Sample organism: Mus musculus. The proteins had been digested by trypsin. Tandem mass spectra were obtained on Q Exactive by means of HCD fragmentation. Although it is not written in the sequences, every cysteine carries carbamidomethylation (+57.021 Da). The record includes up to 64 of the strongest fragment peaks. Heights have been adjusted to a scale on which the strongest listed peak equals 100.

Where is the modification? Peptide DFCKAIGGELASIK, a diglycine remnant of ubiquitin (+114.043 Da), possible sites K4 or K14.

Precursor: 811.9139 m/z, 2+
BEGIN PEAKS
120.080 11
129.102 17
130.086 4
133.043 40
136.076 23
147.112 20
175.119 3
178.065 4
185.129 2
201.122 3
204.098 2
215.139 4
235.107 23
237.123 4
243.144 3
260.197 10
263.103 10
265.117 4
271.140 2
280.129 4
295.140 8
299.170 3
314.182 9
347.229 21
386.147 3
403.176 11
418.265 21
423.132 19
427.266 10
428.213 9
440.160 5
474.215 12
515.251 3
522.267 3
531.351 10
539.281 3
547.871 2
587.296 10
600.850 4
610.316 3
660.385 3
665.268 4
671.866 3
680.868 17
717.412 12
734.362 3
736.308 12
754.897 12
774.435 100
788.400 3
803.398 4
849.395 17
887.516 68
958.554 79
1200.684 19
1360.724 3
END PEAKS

A fit to y3 at 347.229, y9 at 887.516 and y10 at 958.554 is obtained with K4 and not with K14. Assigned site K4: DFCK[GG]AIGGELASIK.

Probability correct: 0.99
Annotated peaks:
immonium F: 120.08
y1-H2O: 129.10
y1-NH3: 130.09
immonium C(cam): 133.04
y1: 147.11
int. AI: 185.13
int. SI: 201.12
a2: 235.11
y2: 260.20
b2: 263.10
int. AIGG: 299.17
int. K[GG]A: 314.18
y3: 347.23
int. CK[GG]: 403.18
y4: 418.27
b3: 423.13
int. K[GG]AI: 427.27
int. CK[GG]A: 474.22
y5: 531.35
int. CK[GG]AI: 587.30
y11++: 600.85
y6: 660.39
b4: 665.27
y12-H2O++: 671.87
y12++: 680.87
y7: 717.41
b5: 736.31
y8: 774.44
precursor-NH3++: 803.40
b6: 849.40
y9: 887.52
y10: 958.55
y11: 1200.68
y12: 1360.72